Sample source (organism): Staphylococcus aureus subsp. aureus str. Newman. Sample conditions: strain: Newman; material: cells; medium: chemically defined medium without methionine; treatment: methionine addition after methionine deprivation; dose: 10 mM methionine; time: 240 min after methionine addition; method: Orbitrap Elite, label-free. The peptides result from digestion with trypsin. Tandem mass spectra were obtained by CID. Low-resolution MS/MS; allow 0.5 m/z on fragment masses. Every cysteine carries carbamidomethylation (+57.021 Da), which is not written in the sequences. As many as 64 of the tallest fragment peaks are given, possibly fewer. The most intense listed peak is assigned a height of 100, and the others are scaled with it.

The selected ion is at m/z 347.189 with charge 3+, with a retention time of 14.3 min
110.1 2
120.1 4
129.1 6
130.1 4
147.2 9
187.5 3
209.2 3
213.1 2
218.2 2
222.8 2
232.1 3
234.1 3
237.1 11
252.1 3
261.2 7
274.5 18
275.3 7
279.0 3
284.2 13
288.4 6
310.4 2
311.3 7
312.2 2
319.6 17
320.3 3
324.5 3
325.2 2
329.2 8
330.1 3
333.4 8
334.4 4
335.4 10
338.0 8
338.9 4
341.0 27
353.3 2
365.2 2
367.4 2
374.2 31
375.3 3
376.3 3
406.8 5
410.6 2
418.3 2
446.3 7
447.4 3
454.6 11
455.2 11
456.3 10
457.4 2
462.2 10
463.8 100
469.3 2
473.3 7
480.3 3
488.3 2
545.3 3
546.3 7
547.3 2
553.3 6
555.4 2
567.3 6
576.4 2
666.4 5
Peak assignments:
y8++ 463.8
y3 374.2
b5++ 284.2
y4++ 237.1
y1 147.2
y6-H2O++ 329.2
y2 261.2
y4 473.3
b5 567.3
y1-H2O 129.1
b6 666.4
y7++ 406.8
y3 isotope 375.3
Imm-H 110.1
b3 365.2
Peptide call: INHSDVLNK (0.99)
Theoretical neutral mass: 1038.5458 Da; Cleavages seen: 7 of 8; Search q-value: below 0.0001; Protein match: Capsular polysaccharide synthesis enzyme CapG (capG, A0A0H3K5M7); Protein positions: 183-191; Protein's organism: Staphylococcus aureus; Observed mass: 1038.545 Da; Residues whose order the peaks leave open: S4-D5